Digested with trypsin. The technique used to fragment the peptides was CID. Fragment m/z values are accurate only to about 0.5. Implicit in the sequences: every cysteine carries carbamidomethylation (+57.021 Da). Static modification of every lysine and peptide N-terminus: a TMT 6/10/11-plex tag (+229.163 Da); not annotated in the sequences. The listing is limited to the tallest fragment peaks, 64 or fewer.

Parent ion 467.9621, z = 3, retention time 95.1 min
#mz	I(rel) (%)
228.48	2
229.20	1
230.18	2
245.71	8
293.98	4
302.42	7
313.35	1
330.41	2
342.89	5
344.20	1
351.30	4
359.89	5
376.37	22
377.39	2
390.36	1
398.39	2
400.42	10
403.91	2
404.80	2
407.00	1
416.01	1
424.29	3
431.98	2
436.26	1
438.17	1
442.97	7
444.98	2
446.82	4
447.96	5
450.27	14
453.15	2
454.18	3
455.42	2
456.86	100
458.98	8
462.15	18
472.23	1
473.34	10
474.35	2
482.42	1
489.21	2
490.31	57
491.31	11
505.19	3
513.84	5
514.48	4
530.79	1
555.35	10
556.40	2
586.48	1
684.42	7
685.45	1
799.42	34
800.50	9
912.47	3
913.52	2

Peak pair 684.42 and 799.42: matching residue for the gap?
The distance between the peaks is 115.00, which fits the residue mass of aspartate (D), 115.03.

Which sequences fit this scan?
- LLVEDLNK, 99%

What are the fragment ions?
| m/z | ion |
|---|---|
| 245.71 | y2++ |
| 342.89 | b4++ |
| 359.89 | y4++ |
| 376.37 | y1 |
| 377.39 | y1 isotope |
| 400.42 | b5++ |
| 424.29 | y5++ |
| 456.86 | b6++ |
| 462.15 | p-H2O+++ |
| 473.34 | y2-NH3 |
| 474.35 | y2-NH3 isotope |
| 490.31 | y2 |
| 491.31 | y2 isotope |
| 513.84 | b7++ |
| 555.35 | b3 |
| 556.40 | b3 isotope |
| 684.42 | b4 |
| 685.45 | b4 isotope |
| 799.42 | b5 |
| 800.50 | b5 isotope |
| 912.47 | b6 |
| 913.52 | b6 isotope |